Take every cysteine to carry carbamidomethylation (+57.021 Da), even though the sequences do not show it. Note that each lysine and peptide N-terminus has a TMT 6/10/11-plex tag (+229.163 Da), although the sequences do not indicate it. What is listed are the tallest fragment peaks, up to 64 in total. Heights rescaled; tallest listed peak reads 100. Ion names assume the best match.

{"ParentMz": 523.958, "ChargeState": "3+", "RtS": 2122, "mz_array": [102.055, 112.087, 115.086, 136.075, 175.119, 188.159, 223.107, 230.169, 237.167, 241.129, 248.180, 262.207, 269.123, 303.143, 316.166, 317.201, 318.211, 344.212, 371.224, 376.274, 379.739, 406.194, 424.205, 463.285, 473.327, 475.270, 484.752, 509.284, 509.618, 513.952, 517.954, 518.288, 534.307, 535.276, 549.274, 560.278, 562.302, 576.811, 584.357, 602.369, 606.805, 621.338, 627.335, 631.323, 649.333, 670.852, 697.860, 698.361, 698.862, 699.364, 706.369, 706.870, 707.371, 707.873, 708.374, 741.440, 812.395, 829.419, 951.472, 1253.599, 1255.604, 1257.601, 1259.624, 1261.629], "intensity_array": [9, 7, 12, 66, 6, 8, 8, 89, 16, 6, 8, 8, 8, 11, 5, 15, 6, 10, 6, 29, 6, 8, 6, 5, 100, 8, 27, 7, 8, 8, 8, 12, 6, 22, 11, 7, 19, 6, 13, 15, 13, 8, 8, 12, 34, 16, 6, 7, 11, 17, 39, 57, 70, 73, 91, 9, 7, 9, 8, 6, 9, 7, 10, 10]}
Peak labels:
  376.274 y1 +K
  473.327 y2 +P
  237.167 y2^2+
  602.369 y3 +E
  379.739 y4^2+ +R
  576.811 y8^2+
  627.335 y9^2+ +T
  317.201 b1 +S
  475.270 b3 +TG
  562.302 b4 +S
  649.333 b5 +S
  812.395 b6 +Y
  484.752 b7^2+ +R
  549.274 b8^2+ +E
  584.357 y3-H2O
  741.440 y4-NH3
  371.224 y4-NH3^2+
  631.323 b5-H2O
  951.472 b7-NH3
  534.307 a4
  621.338 a5
  517.954 precursor-H2O^3+
  102.055 immonium E
  112.087 immonium R-NH3
  136.075 immonium Y
  230.169 cleaved tag
  518.288 precursor-H2O^3+ iso1
Putative peptide: STGSSYREPK
How sure: near certain, 99%
Formula: C62[13C]8H114N16[15N]2O22; Calculated monoisotopic mass: 1568.8564 Da; Share of listed intensity explained: 47%; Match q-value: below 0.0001; Source protein: Proliferation marker protein Ki-67 (Mki67, E9PVX6); Organism: Mus musculus; Neutral mass: 1568.852 Da; Residues whose order the peaks leave open: none

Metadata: The sample was sourced from Mus musculus. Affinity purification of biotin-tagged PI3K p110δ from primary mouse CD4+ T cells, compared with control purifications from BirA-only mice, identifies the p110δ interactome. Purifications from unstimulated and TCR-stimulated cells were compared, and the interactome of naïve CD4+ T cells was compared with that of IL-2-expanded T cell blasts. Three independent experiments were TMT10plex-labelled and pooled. The digestion used trypsin. MS/MS on Q Exactive Plus, fragmentation by HCD.